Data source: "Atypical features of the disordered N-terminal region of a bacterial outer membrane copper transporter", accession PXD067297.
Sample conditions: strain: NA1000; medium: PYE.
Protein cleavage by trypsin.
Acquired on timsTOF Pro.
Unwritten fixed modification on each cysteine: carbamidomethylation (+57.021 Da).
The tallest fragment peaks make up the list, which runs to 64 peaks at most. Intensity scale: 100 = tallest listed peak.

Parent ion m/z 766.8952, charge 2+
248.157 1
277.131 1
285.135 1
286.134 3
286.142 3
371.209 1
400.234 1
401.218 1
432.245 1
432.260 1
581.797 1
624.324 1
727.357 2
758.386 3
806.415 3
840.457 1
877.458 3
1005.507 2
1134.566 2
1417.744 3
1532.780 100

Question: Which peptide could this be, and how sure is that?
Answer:
#1 GEVIEQALNETTTK | confident, 99%

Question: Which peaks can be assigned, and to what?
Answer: 1532.780 is prec; 758.386 is prec-NH3^2+; 877.458 is y8; 286.142 is b3; 806.415 is y7; 1134.566 is y10; 727.357 is b7; 1005.507 is y9; 840.457 is b8; 432.245 is y4-H2O; 624.324 is y11^2+; 248.157 is y2

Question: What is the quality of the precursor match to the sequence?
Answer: The mass error is +1.9 ppm, as the calculated m/z is 766.8938.

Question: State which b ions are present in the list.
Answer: b3, b7 and b8.